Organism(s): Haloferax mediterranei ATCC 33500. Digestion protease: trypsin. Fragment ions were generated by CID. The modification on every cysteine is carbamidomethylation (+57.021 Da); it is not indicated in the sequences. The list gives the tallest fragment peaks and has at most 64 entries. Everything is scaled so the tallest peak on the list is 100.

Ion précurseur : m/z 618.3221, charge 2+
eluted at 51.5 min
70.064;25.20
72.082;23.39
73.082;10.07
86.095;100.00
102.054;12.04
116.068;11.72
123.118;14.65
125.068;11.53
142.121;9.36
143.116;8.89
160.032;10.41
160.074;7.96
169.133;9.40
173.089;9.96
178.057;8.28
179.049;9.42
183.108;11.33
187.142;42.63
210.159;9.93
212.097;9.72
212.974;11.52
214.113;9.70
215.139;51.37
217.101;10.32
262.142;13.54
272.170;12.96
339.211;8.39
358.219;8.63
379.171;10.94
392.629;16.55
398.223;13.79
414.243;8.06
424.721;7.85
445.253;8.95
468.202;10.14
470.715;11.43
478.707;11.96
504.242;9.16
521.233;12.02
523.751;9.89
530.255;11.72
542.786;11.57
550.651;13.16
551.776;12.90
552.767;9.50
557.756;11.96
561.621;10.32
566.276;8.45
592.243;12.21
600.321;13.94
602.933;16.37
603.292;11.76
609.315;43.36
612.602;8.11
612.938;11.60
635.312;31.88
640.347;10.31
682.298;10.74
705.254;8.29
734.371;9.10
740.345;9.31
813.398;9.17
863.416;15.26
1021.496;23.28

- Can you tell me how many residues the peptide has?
  Residues: 11.

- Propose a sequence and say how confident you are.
  LTGTEVDFTRP - 0.98

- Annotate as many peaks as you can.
  70.064 Imm-P
72.082 Imm-V
86.095 Imm-L/I
102.054 Imm-E
116.068 y1+
187.142 a2+
215.139 b2+
272.170 y2+
551.776 b10-H2O++
552.767 y10-H2O++
609.315 prec-H2O++
635.312 y5+
734.371 y6+
863.416 b8+
1021.496 y9+

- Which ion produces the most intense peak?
  The peak at m/z 86.095 comes from Imm-L/I, that is, the immonium ion of leucine or isoleucine.

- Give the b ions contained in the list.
  b2 and b8.